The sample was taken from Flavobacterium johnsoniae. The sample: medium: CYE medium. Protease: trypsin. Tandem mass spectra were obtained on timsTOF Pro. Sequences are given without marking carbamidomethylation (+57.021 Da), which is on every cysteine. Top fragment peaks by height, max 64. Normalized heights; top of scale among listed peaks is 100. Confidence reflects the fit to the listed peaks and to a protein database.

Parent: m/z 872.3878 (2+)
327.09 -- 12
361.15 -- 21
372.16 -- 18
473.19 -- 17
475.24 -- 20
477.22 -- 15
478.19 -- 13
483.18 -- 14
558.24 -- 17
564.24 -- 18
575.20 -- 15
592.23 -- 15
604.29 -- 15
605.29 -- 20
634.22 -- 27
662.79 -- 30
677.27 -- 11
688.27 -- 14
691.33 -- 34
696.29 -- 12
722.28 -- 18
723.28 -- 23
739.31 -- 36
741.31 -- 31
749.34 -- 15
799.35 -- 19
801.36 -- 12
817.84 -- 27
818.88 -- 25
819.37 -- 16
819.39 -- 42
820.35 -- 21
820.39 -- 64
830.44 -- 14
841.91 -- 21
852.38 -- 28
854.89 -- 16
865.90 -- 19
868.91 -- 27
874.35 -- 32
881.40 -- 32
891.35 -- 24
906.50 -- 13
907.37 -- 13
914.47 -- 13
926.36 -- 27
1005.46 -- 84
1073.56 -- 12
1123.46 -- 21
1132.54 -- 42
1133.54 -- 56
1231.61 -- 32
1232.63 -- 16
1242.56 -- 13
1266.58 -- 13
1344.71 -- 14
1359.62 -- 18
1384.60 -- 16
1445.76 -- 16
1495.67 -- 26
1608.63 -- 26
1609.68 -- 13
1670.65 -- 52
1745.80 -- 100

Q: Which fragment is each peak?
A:
* 604.29 = y5
* 691.33 = y6
* 819.39 = y7
* 1005.46 = y8
* 1266.58 = y10
* 1495.67 = y12
* 478.19 = b4
* 592.23 = b5
* 739.31 = b6
* 801.36 = y7-H2O
* 575.20 = b5-NH3
* 722.28 = b6-NH3
* 907.37 = b7-H2O
* 1123.46 = b9-NH3

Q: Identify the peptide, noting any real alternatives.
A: FTNDNFWQSEDNVK, probability 0.99